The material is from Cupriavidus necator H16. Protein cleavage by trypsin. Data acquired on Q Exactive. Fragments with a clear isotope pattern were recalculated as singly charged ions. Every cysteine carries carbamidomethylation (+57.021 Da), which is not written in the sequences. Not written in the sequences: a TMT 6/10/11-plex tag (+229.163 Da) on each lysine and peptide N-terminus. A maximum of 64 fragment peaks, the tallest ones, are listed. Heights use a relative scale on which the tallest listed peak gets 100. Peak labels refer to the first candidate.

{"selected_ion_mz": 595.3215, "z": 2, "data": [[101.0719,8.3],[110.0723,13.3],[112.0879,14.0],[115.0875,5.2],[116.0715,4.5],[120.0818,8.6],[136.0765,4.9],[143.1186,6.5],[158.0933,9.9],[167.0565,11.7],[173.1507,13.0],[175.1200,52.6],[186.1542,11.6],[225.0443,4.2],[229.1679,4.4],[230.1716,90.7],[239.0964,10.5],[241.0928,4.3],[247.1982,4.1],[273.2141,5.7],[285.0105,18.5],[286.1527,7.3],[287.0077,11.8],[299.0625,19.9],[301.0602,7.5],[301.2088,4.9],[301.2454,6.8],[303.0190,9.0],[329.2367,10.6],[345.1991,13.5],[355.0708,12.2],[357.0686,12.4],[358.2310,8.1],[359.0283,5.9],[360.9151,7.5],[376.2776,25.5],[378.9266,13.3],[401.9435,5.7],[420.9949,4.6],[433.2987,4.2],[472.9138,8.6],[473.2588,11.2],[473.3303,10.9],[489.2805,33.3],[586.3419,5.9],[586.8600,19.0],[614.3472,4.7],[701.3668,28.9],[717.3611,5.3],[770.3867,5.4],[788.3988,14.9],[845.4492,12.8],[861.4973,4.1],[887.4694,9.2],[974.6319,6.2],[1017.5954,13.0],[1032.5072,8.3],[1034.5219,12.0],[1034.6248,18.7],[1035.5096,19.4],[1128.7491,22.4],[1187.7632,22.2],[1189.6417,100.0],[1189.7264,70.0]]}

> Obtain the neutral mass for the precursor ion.
1188.628 Da, i.e. (m/z − 1.00728) × 2.

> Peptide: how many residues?
It has 8 residues.

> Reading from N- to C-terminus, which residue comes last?
R, arginine.

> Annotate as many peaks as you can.
m/z 175.12: y1
m/z 489.28: y4
m/z 845.45: y7
m/z 345.20: b1
m/z 473.26: b2
m/z 586.34: b3
m/z 701.37: b4
m/z 788.40: b5
m/z 887.47: b6
m/z 158.09: y1-17
m/z 286.15: y2-17
m/z 770.39: b5-18
m/z 1189.64: p
m/z 101.07: imm. Q
m/z 112.09: imm. R-17
m/z 230.17: whole tag

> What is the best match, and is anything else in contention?
DQLDSVQR (very strong, 99%)